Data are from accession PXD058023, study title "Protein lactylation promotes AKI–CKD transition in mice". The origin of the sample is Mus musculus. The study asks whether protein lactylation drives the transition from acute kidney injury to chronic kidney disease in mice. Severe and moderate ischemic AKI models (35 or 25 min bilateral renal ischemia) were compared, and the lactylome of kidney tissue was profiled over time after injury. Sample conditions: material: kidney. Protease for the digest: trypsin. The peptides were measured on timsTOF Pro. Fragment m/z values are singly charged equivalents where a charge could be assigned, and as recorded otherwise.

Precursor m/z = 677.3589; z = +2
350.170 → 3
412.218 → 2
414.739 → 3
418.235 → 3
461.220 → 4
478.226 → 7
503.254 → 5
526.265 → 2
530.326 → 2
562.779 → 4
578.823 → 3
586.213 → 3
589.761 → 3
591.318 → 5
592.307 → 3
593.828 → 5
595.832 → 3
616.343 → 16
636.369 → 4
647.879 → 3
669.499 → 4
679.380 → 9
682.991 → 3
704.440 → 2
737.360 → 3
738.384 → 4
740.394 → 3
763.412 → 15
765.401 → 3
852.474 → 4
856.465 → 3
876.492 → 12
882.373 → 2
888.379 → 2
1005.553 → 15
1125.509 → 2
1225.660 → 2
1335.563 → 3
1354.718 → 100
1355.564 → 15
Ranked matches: {"YK(cm)QIFLGGVDR": "75%"}
Measured neutral mass: 1352.703 Da
Peaks accounted for:
* 503.254 = y5
* 616.343 = y6
* 763.412 = y7
* 876.492 = y8
* 595.832 = y10^2
* 350.170 = b2
* 478.226 = b3
* 591.318 = b4
* 738.384 = b5